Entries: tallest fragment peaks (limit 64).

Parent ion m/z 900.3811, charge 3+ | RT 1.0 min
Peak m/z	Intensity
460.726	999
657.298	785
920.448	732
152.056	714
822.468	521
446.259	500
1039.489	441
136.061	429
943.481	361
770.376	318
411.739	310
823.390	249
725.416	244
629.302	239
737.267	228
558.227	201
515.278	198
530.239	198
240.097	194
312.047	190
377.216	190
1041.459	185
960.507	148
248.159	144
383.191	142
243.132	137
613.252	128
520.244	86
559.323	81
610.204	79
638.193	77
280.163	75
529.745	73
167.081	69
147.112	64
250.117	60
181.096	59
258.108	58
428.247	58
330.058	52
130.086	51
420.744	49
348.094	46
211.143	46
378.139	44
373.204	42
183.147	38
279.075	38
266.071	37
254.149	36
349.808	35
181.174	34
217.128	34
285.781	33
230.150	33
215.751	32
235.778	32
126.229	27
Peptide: T[Phospho]PS[Phospho]PLVLEGTIEQSS[Phospho]PPLS[Phospho]PTTK
Confidence: uncertain, 50%
Not ruled out: T[Phospho]PS[Phospho]PLVLEGTIEQS[Phospho]SPPLS[Phospho]PTTK (outside chance, 30%); T[Phospho]PS[Phospho]PLVLEGT[Phospho]IEQSSPPLS[Phospho]PTTK (outside chance, 15%)
Protein: Lymphocyte-specific protein 1 (LSP1, P33241) | Species: Homo sapiens | Neutral mass: 2698.121 Da
Peak identities for the first candidate:
- 130.086: y1-NH3
- 147.112: y1
- 181.096: b2-H3PO4
- 183.147: PL-CO internal
- 211.143: PL internal
- 230.150: y2-H2O
- 240.097: EQ-H2O internal
- 243.132: LE internal
- 248.159: y2
- 258.108: EQ internal
- 279.075: b2
- 348.094: b3-H3PO4
- 378.139: S[Phospho]PL internal
- 411.739: y8-H3PO4++
- 428.247: y4-H2O
- 446.259: y4
- 460.726: y8++
- 515.278: y5-H3PO4
- 558.227: b5-H3PO4
- 613.252: y5
- 638.193: b5-H2O
- 657.298: b6-H3PO4
- 725.416: y7-H3PO4
- 737.267: b6-H2O
- 770.376: b7-H3PO4
- 822.468: y8-H3PO4
- 823.390: y7
- 920.448: y8

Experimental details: The sample derives from Homo sapiens. Proteins were subjected to digestion with trypsin. MS used: Q Exactive Plus.